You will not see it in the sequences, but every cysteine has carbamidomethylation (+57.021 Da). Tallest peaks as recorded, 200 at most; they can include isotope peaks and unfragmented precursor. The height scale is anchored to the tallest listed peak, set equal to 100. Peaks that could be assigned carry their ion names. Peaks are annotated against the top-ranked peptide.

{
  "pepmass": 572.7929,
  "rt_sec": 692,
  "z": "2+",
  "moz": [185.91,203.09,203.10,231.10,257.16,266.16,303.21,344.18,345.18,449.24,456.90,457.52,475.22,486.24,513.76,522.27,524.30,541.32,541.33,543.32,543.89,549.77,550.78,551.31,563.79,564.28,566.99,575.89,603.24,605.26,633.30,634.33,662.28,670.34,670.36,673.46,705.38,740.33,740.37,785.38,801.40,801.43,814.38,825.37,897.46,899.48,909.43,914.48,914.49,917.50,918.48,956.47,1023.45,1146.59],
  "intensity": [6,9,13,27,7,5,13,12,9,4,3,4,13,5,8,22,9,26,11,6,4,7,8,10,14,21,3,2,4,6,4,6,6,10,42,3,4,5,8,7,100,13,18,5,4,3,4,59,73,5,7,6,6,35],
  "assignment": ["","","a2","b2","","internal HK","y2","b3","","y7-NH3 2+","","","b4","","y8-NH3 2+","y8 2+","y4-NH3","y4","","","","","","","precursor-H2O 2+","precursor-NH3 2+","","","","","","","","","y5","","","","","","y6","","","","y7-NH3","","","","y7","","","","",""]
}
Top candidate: TELMETHKR (firm)
Calculated mass: 1143.5706 Da; Mass error: +0.5 ppm; Bonds covered: 6 of 8; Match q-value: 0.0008; Protein: Thiol-disulfide isomerase or thioredoxin (SAMN05444388_11195, A0A1M5TEG4); Residues: 156-164; Species: Flavobacterium johnsoniae; Observed mass: 1143.571 Da; Cleavage: one end was not made by the enzyme

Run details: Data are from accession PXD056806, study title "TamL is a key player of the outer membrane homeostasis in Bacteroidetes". Organism of origin: Flavobacterium johnsoniae. Sample conditions: medium: CYE medium. The digestion used trypsin. The peptides were measured on timsTOF Pro.